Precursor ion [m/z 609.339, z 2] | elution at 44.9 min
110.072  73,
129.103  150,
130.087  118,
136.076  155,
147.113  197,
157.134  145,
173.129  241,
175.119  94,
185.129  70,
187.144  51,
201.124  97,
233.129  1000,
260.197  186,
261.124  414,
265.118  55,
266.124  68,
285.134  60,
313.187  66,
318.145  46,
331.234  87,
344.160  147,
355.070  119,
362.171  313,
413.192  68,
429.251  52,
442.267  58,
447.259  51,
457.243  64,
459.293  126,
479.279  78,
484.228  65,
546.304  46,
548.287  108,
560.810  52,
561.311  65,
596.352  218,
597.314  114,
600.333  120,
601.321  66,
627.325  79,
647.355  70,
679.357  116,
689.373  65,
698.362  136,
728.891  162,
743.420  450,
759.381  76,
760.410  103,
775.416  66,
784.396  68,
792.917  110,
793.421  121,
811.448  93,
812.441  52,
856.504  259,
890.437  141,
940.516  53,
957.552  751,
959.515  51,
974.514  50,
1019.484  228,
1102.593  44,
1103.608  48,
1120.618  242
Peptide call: PYTIFHQALK - high, 99%
PTMs: none | Chemical formula: C59H88N14O14 | Explained intensity: 68% | Protein: Small ribosomal subunit protein uS7m (MRPS7, Q9Y2R9) | Location: 141-150 | Taxon: Homo sapiens | Neutral mass: 1216.663 Da
Fragment ions: a2 233.13, y8 957.55, y6 743.42, b2 261.12, b3 362.17, y7 856.50, y9 1120.62, y5 596.35, y1 147.11, y2 260.20, imm. Y 136.08, y1-H2O 129.10, b3-H2O 344.16, internal-AL-CO 157.13, y4 459.29, precursor-H2O(2+) 600.33, y1-NH3 130.09, y3 331.23, y8(2+) 479.28, b6 759.38, imm. H 110.07, internal-AL 185.13, internal-FHQ 413.19, internal-HQ 266.12, internal-QAL 313.19, y9(2+) isotope 561.31, internal-FHQA 484.23, b4-H2O 457.24, internal-FH 285.13, y4-NH3 442.27, internal-YT 265.12, y8-NH3 940.52, y9(2+) 560.81

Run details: Organism: Homo sapiens. Dissociation method: HCD.